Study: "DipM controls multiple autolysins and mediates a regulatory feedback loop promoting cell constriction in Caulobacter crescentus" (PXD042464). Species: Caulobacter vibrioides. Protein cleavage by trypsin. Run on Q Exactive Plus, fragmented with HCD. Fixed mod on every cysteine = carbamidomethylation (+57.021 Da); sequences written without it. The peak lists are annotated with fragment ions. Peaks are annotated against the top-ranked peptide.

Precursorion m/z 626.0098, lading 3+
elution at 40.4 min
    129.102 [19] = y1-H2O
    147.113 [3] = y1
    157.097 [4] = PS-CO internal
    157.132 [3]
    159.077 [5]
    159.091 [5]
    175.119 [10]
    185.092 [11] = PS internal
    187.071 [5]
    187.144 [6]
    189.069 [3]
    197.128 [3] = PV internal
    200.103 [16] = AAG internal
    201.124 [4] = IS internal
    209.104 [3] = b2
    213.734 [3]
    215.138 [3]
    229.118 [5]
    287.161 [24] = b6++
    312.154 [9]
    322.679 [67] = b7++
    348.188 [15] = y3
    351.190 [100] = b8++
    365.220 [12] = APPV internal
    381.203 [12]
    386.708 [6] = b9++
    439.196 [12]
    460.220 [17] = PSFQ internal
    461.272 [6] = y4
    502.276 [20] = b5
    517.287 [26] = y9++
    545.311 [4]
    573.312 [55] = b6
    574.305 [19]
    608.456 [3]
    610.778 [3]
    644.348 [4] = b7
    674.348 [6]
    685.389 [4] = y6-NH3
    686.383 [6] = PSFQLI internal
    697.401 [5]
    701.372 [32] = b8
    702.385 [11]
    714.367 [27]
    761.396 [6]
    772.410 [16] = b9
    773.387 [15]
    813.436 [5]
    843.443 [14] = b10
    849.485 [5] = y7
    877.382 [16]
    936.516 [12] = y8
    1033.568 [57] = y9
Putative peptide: HAPPVAAGAAPSFQLISNK (prob. 0.99)
Molecular formula: C85H134N24O24
Calculated mass: 1875.0003 Da
Protein match: Ribosomal RNA small subunit methyltransferase H (rsmH, B8H0A2)
Observed mass: 1875.008 Da